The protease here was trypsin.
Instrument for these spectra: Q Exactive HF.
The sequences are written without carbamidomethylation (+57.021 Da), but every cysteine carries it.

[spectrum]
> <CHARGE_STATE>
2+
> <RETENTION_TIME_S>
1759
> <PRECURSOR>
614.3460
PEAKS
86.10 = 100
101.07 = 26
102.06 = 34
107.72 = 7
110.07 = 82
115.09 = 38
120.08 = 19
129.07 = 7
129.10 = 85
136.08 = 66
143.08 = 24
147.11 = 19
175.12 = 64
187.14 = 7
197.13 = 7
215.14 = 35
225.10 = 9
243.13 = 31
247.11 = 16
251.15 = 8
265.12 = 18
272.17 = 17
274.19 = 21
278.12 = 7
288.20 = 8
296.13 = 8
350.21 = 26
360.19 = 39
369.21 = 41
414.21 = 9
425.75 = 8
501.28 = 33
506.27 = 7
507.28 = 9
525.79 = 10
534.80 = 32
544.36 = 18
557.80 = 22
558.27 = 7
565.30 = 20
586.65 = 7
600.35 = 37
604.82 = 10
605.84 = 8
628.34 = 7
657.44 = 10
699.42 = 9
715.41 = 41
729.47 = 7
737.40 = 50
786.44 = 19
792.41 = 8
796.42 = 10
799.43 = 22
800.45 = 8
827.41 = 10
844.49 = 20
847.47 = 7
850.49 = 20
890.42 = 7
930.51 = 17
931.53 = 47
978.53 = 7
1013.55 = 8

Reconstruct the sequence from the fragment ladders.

The precursor has m/z 614.3460 and charge 2+, which gives a neutral mass of 1226.677 Da.

Reading the y ions from the C-terminus, with water plus a proton (19.018) as the start:
y1 175.12: +156.10 = R
y2 272.17: +97.05 = P
y4 501.28: +229.11 = possibly Q + T (order not shown)
y5 600.35: +99.07 = V
y6 737.40: +137.05 = H
y7 850.49: +113.09 = L/I
y8 1013.55: +163.06 = Y
The last y ion falls 214.13 short of MH+, which corresponds to possibly L/I + T (order not shown)

b series | from N-terminus | start H+ (1.007):
b2 215.14: +214.13 = possibly L/I + T (order not shown)
b ion 628.34: +413.20 = an unresolved gap

These singly charged ions give only part of the sequence: [214.13]YLHV[229.11]PR. Each L may be isoleucine.

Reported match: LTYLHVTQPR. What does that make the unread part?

214.13 Da is LT, whose residues add up to 214.132.
229.11 Da is TQ, whose residues add up to 229.106.
The whole peptide comes to 1226.677 Da, against 1226.677 measured.

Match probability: 0.99
Annotation:
immonium L/I: 86.10
immonium Q: 101.07
immonium H: 110.07
immonium Y: 136.08
y1: 175.12
a2: 187.14
b2-H2O: 197.13
b2: 215.14
internal TY-H2O: 247.11
internal LH: 251.15
internal TY: 265.12
y2: 272.17
a3: 350.21
b3-H2O: 360.19
y6++: 369.21
internal YLH: 414.21
y7++: 425.75
y4: 501.28
y8++: 507.28
y9++: 557.80
y5: 600.35
p-NH3++: 605.84
b5: 628.34
y6: 737.40
y7: 850.49
y8: 1013.55